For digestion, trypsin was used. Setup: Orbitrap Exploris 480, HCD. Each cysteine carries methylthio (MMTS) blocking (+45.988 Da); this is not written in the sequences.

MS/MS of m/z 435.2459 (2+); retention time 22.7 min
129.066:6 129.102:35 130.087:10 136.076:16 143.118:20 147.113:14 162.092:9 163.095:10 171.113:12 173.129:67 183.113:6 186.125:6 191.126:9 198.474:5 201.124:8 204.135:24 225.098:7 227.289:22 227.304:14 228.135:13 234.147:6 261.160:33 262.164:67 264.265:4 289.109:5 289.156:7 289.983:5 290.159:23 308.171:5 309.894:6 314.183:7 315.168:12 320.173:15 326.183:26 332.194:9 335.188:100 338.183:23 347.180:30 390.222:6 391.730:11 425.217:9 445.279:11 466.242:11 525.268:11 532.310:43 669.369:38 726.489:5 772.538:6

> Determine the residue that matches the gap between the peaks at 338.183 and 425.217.
Difference 87.034, in line with serine (S) (residue mass 87.032).

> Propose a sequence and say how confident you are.
SLHSLQGK
Posterior probability: 0.99

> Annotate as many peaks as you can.
147.113  y1
204.135  y2
332.194  y3
445.279  y4
532.310  y5
669.369  y6
335.188  y6^2+
391.730  y7^2+
201.124  b2
338.183  b3
425.217  b4
129.102  y1-H2O
130.087  y1-NH3
186.125  y2-H2O
314.183  y3-H2O
315.168  y3-NH3
326.183  y6-H2O^2+
183.113  b2-H2O
320.173  b3-H2O
173.129  a2
225.098  int HS
466.242  int HSLQ

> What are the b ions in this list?
b2, b3 and b4.

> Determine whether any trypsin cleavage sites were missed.
No site was missed.

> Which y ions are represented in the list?
y1, y2, y3, y4, y5, y6 and y7.

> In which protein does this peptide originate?
Similarity to chromosome condensation protein (Q9FHQ7), residues 581 to 588; number of other genes with the same peptide: 6.